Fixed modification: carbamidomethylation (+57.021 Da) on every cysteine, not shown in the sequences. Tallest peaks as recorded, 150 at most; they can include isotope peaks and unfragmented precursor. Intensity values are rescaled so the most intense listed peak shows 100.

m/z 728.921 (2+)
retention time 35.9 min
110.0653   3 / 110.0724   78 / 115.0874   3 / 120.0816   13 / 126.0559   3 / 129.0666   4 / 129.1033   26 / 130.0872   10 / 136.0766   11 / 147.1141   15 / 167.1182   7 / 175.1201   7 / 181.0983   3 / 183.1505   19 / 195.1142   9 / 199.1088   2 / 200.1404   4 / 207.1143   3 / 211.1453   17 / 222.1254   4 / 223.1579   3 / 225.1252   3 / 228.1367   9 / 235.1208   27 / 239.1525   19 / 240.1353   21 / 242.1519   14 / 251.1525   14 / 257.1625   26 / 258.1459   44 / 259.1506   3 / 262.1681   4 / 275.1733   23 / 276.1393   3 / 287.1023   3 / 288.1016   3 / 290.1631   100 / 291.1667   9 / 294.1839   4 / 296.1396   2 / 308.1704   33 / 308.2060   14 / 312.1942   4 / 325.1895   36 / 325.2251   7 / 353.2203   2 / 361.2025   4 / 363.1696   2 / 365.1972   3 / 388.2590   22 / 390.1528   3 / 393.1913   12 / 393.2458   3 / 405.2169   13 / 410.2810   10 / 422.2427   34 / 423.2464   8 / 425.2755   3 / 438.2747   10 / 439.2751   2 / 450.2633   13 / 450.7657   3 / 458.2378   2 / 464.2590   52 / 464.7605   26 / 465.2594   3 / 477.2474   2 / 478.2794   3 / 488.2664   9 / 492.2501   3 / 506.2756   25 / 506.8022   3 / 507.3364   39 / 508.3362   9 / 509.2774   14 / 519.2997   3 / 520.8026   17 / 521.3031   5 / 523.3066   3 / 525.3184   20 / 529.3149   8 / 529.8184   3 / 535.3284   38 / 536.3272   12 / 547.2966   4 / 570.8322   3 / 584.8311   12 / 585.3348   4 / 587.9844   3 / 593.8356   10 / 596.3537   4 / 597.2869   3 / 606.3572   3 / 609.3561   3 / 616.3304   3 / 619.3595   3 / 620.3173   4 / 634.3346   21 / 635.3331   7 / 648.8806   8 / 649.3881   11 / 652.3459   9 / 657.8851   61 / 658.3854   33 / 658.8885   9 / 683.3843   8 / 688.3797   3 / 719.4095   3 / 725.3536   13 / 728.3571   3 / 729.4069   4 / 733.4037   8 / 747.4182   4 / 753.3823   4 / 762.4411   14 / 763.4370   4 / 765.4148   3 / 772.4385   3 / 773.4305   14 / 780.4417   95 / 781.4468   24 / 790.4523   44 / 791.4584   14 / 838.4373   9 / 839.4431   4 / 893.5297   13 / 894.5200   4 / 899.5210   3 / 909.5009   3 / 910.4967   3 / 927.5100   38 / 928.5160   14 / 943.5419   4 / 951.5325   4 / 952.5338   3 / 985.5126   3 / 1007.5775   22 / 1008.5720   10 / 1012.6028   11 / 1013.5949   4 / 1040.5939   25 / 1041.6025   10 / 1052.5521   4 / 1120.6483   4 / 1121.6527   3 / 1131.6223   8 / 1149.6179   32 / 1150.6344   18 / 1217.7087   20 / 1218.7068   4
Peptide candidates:
  AAPPLNLPSAHLQK (99%)
Modified residues: none
Monoisotopic mass: 1455.8198 Da
Intensity explained: 46%
Bond coverage: 12 of 13
Source protein: Leucine-rich repeat transmembrane protein FLRT1 (FLRT1, Q9NZU1)
Position in protein: 261-274
Organism: Homo sapiens
Precursor neutral mass: 1455.827 Da
Marked peaks: [(780.4417, "y7"), (110.0724, "imm(H)"), (657.8851, "y12++"), (258.1459, "y2-NH3"), (535.3284, "PPLNL internal"), (325.1895, "PLN internal"), (422.2427, "PPLN internal"), (658.3854, "y12++ iso1"), (257.1625, "y2-H2O"), (129.1033, "y1-H2O"), (506.2756, "PSAHL internal"), (781.4468, "y7 iso1"), (275.1733, "y2"), (1007.5775, "y9"), (388.2590, "y3"), (634.3346, "PSAHLQ internal"), (240.1353, "b3"), (1217.7087, "y11"), (525.3184, "y4"), (147.1141, "y1"), (762.4411, "y7-H2O"), (893.5297, "y8"), (536.3272, "PPLNL internal iso1"), (393.1913, "PSAH internal"), (649.3881, "y12-H2O++ iso1"), (1008.5720, "y9 iso1"), (438.2747, "PLNL internal"), (130.0872, "y1-NH3"), (658.8885, "y12++ iso2"), (423.2464, "PPLN internal iso1"), (683.3843, "y6"), (648.8806, "y12-H2O++"), (635.3331, "PSAHLQ internal iso1"), (1052.5521, "b11-NH3"), (547.2966, "b6-NH3"), (1218.7068, "y11 iso1"), (596.3537, "y5"), (1120.6483, "y10"), (222.1254, "b3-H2O"), (609.3561, "y11++"), (1121.6527, "y10 iso1"), (115.0874, "a2"), (259.1506, "y2-NH3 iso1"), (439.2751, "PLNL internal iso1"), (296.1396, "SAH internal")]

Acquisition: organism=Homo sapiens. Fragmented using HCD.